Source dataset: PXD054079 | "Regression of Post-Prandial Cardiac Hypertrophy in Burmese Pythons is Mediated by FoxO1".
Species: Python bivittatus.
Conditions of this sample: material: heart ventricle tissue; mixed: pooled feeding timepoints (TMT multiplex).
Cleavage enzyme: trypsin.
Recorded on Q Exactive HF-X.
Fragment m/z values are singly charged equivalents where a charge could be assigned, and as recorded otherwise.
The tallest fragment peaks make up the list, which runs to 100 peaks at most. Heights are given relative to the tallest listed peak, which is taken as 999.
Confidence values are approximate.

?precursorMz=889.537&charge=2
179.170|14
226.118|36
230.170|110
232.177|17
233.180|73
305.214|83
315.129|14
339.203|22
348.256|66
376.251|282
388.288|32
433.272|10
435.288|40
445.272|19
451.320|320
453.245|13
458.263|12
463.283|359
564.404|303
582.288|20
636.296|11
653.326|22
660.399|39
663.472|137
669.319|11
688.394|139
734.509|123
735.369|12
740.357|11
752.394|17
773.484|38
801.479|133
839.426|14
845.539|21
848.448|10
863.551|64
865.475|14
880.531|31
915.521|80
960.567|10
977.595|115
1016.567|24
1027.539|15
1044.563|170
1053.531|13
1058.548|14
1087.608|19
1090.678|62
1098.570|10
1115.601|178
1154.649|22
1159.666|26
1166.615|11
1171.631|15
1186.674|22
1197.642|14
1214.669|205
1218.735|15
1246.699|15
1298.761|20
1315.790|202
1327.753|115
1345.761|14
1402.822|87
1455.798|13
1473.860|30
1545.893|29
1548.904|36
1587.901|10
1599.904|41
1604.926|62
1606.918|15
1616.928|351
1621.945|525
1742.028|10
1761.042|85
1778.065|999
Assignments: y1 (451.320), y2 (564.404), y3 (663.472), y4 (734.509), y5 (863.551), y6 (977.595), y7 (1090.678), y8 (1218.735), y9 (1315.790), y10 (1402.822), b1 (376.251), b2 (463.283), b4 (688.394), b5 (801.479), b6 (915.521), b7 (1044.563), b8 (1115.601), b9 (1214.669), b10 (1327.753), y5-H2O (845.539), y6-NH3 (960.567), y9-NH3 (1298.761), b2-H2O (445.272), b7-NH3 (1027.539), b8-NH3 (1098.570), b9-NH3 (1197.642), a1 (348.256), a2 (435.288), a4 (660.399), a5 (773.484), a7 (1016.567), a8 (1087.608), a9 (1186.674), precursor-H2O++ (880.531), precursor (1778.065), internal-PQ (226.118), internal-NEA (315.129), internal-PQL (339.203), internal-PQLN (453.245), internal-PQLNE (582.288), internal-PQLNEA (653.326), whole tag (305.214)
Suggested sequence: (tmtpro)-ASPQLNEAVLK(tmtpro), 99%
Theoretical neutral mass: 1777.0595 Da | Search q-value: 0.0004 | Protein's organism: Python bivittatus | Observed mass: 1777.059 Da